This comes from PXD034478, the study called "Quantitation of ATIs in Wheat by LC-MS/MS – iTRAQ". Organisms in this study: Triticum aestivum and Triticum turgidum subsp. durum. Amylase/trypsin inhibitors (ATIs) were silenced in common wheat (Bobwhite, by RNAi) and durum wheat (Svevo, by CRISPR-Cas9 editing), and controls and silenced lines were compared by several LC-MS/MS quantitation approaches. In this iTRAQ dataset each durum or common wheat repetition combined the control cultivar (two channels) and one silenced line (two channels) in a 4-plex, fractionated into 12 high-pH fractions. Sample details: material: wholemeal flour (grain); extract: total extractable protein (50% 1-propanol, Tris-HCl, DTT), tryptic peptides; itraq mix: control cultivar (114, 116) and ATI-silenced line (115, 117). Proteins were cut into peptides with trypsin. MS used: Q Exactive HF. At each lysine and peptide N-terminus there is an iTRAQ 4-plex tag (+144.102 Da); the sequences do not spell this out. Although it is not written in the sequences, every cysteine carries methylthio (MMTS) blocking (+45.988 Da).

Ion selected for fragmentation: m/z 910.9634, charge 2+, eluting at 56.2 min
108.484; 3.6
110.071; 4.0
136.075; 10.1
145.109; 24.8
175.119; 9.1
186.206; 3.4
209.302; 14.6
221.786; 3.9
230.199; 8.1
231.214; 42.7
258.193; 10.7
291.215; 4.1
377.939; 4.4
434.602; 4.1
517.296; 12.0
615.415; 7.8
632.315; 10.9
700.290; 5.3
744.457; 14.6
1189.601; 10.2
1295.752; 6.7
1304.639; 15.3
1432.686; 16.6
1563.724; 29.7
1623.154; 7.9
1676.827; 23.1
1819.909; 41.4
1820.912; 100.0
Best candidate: LMGADENSDELTILR
ID confidence: firm
PTMs: only the fixed ones | Chemical formula: C73[13C]3H129N20[15N]O28S | Mass error: +0.8 ppm | Cleavages seen: 7 of 14 | Order not shown by the fragments: G3-A4, E6-D9, L11-L14
Peak labels: y1+ 175.12, y5+ 615.42, y6+ 744.46, y10+ 1189.60, y11+ 1304.64, y13+ 1432.69, y14+ 1563.72, b1+ 258.19, b4+ 517.30, b5+ 632.32, a1+ 230.20, precursor+ 1820.91, whole tag 145.11